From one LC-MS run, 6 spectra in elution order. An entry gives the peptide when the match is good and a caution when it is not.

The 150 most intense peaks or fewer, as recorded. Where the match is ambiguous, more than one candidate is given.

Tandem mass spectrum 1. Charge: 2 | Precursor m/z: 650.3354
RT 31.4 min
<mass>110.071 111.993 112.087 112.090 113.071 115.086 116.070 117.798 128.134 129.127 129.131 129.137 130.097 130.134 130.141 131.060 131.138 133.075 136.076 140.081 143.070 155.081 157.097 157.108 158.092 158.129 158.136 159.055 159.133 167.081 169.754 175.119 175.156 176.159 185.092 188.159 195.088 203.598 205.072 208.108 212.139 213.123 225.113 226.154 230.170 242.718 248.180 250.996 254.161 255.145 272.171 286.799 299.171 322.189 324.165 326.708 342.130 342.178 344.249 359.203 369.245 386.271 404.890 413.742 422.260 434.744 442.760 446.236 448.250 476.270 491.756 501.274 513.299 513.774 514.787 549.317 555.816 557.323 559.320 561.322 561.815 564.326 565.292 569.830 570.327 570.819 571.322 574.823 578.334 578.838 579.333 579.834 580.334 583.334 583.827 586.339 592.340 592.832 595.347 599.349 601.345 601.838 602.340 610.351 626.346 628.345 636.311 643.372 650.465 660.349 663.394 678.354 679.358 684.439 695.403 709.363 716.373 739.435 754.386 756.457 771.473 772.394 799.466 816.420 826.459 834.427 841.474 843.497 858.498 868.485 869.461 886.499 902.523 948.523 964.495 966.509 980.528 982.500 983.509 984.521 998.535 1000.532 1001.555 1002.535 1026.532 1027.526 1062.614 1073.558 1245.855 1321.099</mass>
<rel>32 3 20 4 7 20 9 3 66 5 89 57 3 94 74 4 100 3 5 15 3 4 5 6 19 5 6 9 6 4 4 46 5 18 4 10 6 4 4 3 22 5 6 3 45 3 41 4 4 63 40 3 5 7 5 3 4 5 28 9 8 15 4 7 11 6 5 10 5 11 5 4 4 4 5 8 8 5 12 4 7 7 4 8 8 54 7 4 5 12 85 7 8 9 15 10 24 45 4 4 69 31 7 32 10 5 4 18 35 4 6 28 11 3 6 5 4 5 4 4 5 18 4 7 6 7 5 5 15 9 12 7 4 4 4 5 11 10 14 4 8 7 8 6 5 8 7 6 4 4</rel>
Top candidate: (tmt)-RSTS(ph)LSSPR
Est. probability: 95%
Calculated mass: 1298.6547 Da
Mass error: +1.2 ppm
Intensity explained: 43%
Order not fixed by the main ion series: S2-S4
Ion assignments: 112.087 = imm R-NH3, 128.134 = reporter, 129.127 = reporter, 129.131 = reporter, 129.137 = reporter, 130.134 = reporter, 130.141 = reporter, 131.138 = reporter, 157.108 = y1-H2O, 158.092 = y1-NH3, 175.119 = y1, 230.170 = intact tag, 254.161 = y2-H2O, 255.145 = y2-NH3, 272.171 = y2, 322.189 = b4-H3PO4++, 342.178 = y3-NH3, 359.203 = y3, 386.271 = b1, 446.236 = y4, 557.323 = b3-NH3, 559.320 = y5, 601.345 = prec-H3PO4++, 628.345 = y6-H3PO4, 643.372 = b4-H3PO4, 756.457 = b5-H3PO4, 816.420 = y8-H3PO4

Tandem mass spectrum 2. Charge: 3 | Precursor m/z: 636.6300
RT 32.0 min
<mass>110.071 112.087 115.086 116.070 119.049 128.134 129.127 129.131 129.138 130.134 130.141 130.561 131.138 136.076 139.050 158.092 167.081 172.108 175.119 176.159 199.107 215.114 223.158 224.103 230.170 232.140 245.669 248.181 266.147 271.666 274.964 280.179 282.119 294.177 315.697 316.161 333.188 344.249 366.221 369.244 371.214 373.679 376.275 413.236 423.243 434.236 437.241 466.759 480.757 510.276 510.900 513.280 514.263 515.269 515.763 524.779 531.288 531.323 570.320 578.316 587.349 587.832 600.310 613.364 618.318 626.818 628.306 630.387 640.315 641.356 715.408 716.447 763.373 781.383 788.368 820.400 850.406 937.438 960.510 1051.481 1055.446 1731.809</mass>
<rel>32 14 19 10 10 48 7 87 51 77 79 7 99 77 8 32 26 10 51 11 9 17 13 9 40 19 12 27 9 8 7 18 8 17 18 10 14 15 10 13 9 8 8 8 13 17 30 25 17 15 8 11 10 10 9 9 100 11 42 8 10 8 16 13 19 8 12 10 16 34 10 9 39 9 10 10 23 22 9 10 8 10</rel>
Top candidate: (tmt)-RSNATNSS(ph)YSPTTGR
Est. probability: 80%
Lower-ranked matches: (tmt)-RSNATNSSYS(ph)PTTGR, 20%
These differ only in where the modification sits.
Ion assignments (top candidate): 112.087 = imm R-NH3, 128.134 = reporter, 129.127 = reporter, 129.131 = reporter, 129.138 = reporter, 130.134 = reporter, 130.141 = reporter, 131.138 = reporter, 136.076 = imm Y, 158.092 = y1-NH3, 175.119 = y1, 199.107 = PT internal, 215.114 = y2-NH3, 230.170 = intact tag, 232.140 = y2, 266.147 = y5++, 294.177 = b3++, 316.161 = y3-NH3, 333.188 = y3, 371.214 = b5-H2O++, 434.236 = y4, 437.241 = b6++, 480.757 = b7++, 513.280 = y5-H2O, 514.263 = y5-NH3, 515.269 = b8-H3PO4++, 531.288 = y5, 570.320 = b3-NH3, 587.349 = b3, 600.310 = y6-H2O, 618.318 = y6, 640.315 = b10-H3PO4++, 641.356 = b4-NH3, 763.373 = y7-H2O, 781.383 = y7, 850.406 = y8-H3PO4, 937.438 = y9-H3PO4, 960.510 = b7, 1051.481 = y10-H3PO4

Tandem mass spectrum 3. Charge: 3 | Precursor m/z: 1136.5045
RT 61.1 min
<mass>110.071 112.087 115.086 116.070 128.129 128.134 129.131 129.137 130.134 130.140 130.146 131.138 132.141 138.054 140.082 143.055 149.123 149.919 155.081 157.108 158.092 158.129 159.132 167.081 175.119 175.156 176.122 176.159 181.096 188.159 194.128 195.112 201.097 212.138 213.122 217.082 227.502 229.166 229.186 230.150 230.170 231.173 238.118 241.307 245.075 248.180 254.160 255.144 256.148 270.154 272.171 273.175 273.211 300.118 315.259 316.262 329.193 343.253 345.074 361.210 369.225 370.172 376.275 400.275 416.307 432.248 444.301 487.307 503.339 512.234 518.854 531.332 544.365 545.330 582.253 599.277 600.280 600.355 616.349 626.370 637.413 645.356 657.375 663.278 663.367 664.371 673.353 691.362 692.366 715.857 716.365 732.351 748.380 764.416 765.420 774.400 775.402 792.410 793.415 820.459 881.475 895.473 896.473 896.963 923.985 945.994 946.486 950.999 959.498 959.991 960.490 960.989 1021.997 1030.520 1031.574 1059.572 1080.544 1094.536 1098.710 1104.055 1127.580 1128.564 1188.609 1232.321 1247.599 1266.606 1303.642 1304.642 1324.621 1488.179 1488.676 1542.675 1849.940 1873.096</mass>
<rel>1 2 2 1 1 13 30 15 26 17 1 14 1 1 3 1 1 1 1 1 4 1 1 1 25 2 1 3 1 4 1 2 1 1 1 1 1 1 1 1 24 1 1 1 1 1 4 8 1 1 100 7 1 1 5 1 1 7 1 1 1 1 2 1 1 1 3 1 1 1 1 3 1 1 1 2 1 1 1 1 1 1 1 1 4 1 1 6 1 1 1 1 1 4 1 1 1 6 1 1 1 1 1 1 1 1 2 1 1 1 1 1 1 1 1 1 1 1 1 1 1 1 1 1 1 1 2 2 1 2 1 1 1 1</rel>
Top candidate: (tmt)-LTSC(cam)TPGLEDEK(tmt)EAS(ph)ENETDM(ox)EDPR
Est. probability: 45%
Lower-ranked matches: (tmt)-LTSC(cam)TPGLEDEK(tmt)EASENET(ph)DM(ox)EDPR, 40%
These differ only in where the modification sits.
Ion assignments (top candidate): 112.087 = imm R-NH3, 128.129 = reporter, 128.134 = reporter, 129.131 = reporter, 129.137 = reporter, 130.134 = reporter, 130.140 = reporter, 130.146 = reporter, 131.138 = reporter, 132.141 = reporter 13C, 155.081 = PG internal, 157.108 = y1-H2O, 158.092 = y1-NH3, 175.119 = y1, 176.122 = y1 13C, 217.082 = TD internal, 230.170 = intact tag, 231.173 = intact tag 13C, 245.075 = ED internal, 254.160 = y2-H2O, 255.144 = y2-NH3, 256.148 = y2-NH3 13C, 272.171 = y2, 273.175 = y2 13C, 315.259 = a1, 316.262 = a1 13C, 343.253 = b1, 370.172 = y3-NH3, 416.307 = a2, 444.301 = b2, 487.307 = EK(tmt) internal, 503.339 = a3, 512.234 = PGLED internal, 531.332 = b3, 599.277 = y5-CH4SO, 600.280 = y5-CH4SO 13C, 616.349 = EK(tmt)E internal, 663.278 = y5, 663.367 = a4, 664.371 = a4 13C, 673.353 = b4-H2O, 691.362 = b4, 692.366 = b4 13C, 764.416 = a5, 765.420 = a5 13C, 774.400 = b5-H2O, 775.402 = b5-H2O 13C, 792.410 = b5, 793.415 = b5 13C, 895.473 = b12++, 946.486 = b7, 959.991 = b13++, 960.490 = b13++ 13C, 960.989 = b13++ 13C2, 1031.574 = a8, 1059.572 = b8, 1094.536 = b16-H3PO4++, 1188.609 = b9, 1266.606 = b19-H3PO4++, 1303.642 = b10, 1304.642 = b10 13C

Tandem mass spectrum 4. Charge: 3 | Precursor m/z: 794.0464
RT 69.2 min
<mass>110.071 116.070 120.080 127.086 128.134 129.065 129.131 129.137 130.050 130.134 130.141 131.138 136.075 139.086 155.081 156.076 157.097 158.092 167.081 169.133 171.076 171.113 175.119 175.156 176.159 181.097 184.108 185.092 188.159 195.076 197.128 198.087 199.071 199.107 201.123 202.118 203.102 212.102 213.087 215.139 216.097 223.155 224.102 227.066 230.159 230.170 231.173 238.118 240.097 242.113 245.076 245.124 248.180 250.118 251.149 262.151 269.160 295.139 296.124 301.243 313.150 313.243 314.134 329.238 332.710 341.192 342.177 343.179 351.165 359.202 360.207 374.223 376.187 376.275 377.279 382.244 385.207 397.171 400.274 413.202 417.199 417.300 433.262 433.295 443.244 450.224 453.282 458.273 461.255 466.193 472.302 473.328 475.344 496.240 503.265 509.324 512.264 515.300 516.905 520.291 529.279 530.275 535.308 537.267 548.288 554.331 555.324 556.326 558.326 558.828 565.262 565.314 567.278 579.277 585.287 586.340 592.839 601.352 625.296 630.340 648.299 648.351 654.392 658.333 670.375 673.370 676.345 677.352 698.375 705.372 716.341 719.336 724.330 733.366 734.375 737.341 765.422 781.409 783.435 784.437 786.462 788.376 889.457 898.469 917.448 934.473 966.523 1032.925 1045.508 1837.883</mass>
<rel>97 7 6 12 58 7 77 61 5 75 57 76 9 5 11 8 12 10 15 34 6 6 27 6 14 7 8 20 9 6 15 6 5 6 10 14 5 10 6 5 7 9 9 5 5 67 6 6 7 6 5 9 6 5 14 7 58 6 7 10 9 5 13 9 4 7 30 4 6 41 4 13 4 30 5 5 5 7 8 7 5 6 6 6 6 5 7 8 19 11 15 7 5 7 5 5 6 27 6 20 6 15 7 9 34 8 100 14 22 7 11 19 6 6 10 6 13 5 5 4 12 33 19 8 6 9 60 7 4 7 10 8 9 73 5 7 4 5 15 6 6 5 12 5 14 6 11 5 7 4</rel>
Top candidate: (tmt)-GSSSQGPSQTST(ph)PTDVTAIHL
Est. probability: 70%
Lower-ranked matches: (tmt)-GSSSQGPSQTS(ph)TPTDVTAIHL, 15%; (tmt)-GSSSQGPSQT(ph)STPTDVTAIHL, 15%
These differ only in where the modification sits.
Ion assignments (top candidate): 110.071 = imm H, 128.134 = reporter, 129.131 = reporter, 129.137 = reporter, 130.134 = reporter, 130.141 = reporter, 131.138 = reporter, 224.102 = GPS-H2O internal, 230.170 = intact tag, 231.173 = intact tag 13C, 242.113 = GPS internal, 251.149 = y2-H2O, 269.160 = y2, 295.139 = PSQ-H2O internal, 296.124 = PTD-H2O internal, 313.150 = PSQ internal, 314.134 = PTD internal, 374.223 = b2, 382.244 = y3, 413.202 = PTDV internal, 417.199 = TDVT internal, 433.262 = a3, 443.244 = b3-H2O, 453.282 = y4, 461.255 = b3, 520.291 = a4, 530.275 = b4-H2O, 548.288 = b4, 554.331 = y5, 565.262 = y10-H2O++, 585.287 = PTDVTA internal, 648.351 = a5, 658.333 = b5-H2O, 676.345 = b5, 677.352 = b5 13C, 705.372 = a6, 716.341 = b6-NH3, 733.366 = b6, 734.375 = b6 13C, 788.376 = prec-NH3+++, 889.457 = a8, 917.448 = b8, 966.523 = y9, 1045.508 = b9

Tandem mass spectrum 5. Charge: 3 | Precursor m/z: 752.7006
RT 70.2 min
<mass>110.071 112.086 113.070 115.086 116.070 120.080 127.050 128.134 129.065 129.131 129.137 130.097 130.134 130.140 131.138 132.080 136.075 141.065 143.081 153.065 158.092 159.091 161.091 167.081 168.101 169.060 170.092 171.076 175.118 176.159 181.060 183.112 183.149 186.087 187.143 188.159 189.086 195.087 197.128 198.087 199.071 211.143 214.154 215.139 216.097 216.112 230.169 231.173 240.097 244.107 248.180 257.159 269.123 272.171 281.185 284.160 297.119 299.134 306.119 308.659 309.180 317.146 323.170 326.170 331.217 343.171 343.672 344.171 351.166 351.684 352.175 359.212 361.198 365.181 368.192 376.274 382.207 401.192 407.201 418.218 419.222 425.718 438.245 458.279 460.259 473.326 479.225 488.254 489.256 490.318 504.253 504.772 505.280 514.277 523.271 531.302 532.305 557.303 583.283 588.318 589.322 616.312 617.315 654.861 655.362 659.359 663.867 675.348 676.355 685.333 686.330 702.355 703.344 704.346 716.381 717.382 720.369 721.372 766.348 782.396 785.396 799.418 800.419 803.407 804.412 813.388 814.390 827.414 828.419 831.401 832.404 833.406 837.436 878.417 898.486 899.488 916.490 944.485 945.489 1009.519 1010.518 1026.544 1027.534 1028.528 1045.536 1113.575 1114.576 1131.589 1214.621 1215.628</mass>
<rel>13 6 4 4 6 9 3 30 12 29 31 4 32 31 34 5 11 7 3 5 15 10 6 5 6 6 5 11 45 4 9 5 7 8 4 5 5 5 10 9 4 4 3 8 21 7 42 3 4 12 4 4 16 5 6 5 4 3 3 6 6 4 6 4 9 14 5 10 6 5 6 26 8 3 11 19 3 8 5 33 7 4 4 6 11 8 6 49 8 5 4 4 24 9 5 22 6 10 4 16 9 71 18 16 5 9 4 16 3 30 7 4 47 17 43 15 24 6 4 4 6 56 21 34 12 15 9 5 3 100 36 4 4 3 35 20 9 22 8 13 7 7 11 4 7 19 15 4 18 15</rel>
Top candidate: (tmt)-EEQSQITSQVT(ph)GQIGWR
Est. probability: 99%
Calculated mass: 2255.0786 Da
Mass error: +0.6 ppm
Intensity explained: 72%
Order not fixed by the main ion series: S8-T11
Ion assignments: 112.086 = imm R-NH3, 128.134 = reporter, 129.131 = reporter, 129.137 = reporter, 130.134 = reporter, 130.140 = reporter, 131.138 = reporter, 158.092 = y1-NH3, 159.091 = imm W, 161.091 = TS-CO internal, 171.076 = TS-H2O internal, 175.118 = y1, 186.087 = GQ internal, 187.143 = IT-CO internal, 189.086 = TS internal, 197.128 = IT-H2O internal, 198.087 = QS-H2O internal, 215.139 = IT internal, 216.097 = QS internal, 216.112 = GW-CO internal, 230.169 = intact tag, 231.173 = intact tag 13C, 244.107 = GW internal, 299.134 = TSQ-H2O internal, 317.146 = TSQ internal, 331.217 = a1, 359.212 = b1, 361.198 = y2, 401.192 = y3-NH3, 418.218 = y3, 419.222 = y3 13C, 460.259 = a2, 488.254 = b2, 489.256 = b2 13C, 514.277 = y4-NH3, 531.302 = y4, 532.305 = y4 13C, 588.318 = a3, 589.322 = a3 13C, 616.312 = b3, 617.315 = b3 13C, 659.359 = y5, 675.348 = a4, 676.355 = a4 13C, 685.333 = b4-H2O, 686.330 = b4-H2O 13C, 703.344 = b4, 704.346 = b4 13C, 716.381 = y6, 717.382 = y6 13C, 799.418 = y7-H3PO4, 800.419 = y7-H3PO4 13C, 803.407 = a5, 804.412 = a5 13C, 813.388 = b5-H2O, 814.390 = b5-H2O 13C, 831.401 = b5, 832.404 = b5 13C, 833.406 = b5 13C2, 898.486 = y8-H3PO4, 899.488 = y8-H3PO4 13C, 916.490 = a6, 944.485 = b6, 945.489 = b6 13C, 1026.544 = y9-H3PO4, 1045.536 = b7, 1113.575 = y10-H3PO4, 1114.576 = y10-H3PO4 13C, 1214.621 = y11-H3PO4, 1215.628 = y11-H3PO4 13C

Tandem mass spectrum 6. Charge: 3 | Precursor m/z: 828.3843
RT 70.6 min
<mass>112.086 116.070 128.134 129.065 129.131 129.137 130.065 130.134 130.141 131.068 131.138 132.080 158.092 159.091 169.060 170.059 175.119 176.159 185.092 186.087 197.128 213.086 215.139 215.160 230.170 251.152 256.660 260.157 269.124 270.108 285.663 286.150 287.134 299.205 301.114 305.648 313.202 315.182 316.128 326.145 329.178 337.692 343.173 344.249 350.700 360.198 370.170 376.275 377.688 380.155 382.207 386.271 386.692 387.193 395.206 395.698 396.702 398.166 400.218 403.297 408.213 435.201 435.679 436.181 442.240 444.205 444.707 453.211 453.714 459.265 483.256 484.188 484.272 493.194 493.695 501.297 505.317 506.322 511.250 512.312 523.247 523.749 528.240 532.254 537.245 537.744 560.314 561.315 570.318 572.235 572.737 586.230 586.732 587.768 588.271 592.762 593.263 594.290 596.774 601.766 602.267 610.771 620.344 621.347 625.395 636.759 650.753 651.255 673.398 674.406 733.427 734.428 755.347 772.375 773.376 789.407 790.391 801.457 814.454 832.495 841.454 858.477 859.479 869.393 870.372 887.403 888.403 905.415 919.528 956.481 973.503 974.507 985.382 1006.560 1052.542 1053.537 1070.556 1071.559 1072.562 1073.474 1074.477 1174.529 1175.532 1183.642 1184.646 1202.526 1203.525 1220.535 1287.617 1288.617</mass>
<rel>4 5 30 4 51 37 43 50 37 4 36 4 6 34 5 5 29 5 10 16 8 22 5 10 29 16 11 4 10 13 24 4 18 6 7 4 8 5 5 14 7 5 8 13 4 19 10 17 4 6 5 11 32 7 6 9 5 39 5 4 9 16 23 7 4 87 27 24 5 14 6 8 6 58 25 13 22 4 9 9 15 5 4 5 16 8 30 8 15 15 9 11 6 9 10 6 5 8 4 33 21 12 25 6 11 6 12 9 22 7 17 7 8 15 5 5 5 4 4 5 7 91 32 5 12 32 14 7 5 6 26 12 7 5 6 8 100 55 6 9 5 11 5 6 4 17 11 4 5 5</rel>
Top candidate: (tmt)-RDS(ph)SDDWEIPDGQITVGQR
Est. probability: 95%
Calculated mass: 2482.1329 Da
Mass error: -0.7 ppm
Intensity explained: 72%
Order not fixed by the main ion series: S3-D5, G17-Q18
Ion assignments: 112.086 = imm R-NH3, 128.134 = reporter, 129.131 = reporter, 129.137 = reporter, 130.134 = reporter, 130.141 = reporter, 131.138 = reporter, 158.092 = y1-NH3, 159.091 = imm W, 175.119 = y1, 185.092 = PD-CO internal, 186.087 = GQ internal, 197.128 = IT-H2O internal, 213.086 = PD internal, 215.139 = IT internal, 230.170 = intact tag, 251.152 = b2++, 270.108 = PDG internal, 285.663 = b3-H3PO4++, 286.150 = y2-NH3, 301.114 = DGQ internal, 316.128 = WE internal, 329.178 = b4-H3PO4++, 343.173 = y3-NH3, 360.198 = y3, 386.271 = b1, 386.692 = b5-H3PO4++, 387.193 = b5-H3PO4++ 13C, 398.166 = PDGQ internal, 400.218 = GQIT internal, 435.679 = b5++, 436.181 = b5++ 13C, 442.240 = y4-NH3, 444.205 = b6-H3PO4++, 444.707 = b6-H3PO4++ 13C, 459.265 = y4, 484.188 = b6-H2O++, 484.272 = b2-NH3, 493.194 = b6++, 493.695 = b6++ 13C, 501.297 = b2, 511.250 = PDGQI internal, 537.245 = b7-H3PO4++, 537.744 = b7-H3PO4++ 13C, 560.314 = y5, 561.315 = y5 13C, 570.318 = b3-H3PO4, 586.230 = b7++, 586.732 = b7++ 13C, 601.766 = b8-H3PO4++, 602.267 = b8-H3PO4++ 13C, 650.753 = b8++, 651.255 = b8++ 13C, 673.398 = y6, 674.406 = y6 13C, 772.375 = b5-H3PO4, 773.376 = b5-H3PO4 13C, 801.457 = y7, 841.454 = y8-NH3, 858.477 = y8, 859.479 = y8 13C, 887.403 = b6-H3PO4, 888.403 = b6-H3PO4 13C, 956.481 = y9-NH3, 973.503 = y9, 974.507 = y9 13C, 985.382 = b6, 1052.542 = y10-H2O, 1053.537 = y10-NH3, 1070.556 = y10, 1071.559 = y10 13C, 1072.562 = y10 13C2, 1073.474 = b7-H3PO4, 1074.477 = b7-H3PO4 13C, 1183.642 = y11, 1184.646 = y11 13C, 1202.526 = b8-H3PO4, 1203.525 = b8-H3PO4 13C

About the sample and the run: The material is from Homo sapiens. Cleavage enzyme: trypsin. The spectra were recorded on Q Exactive.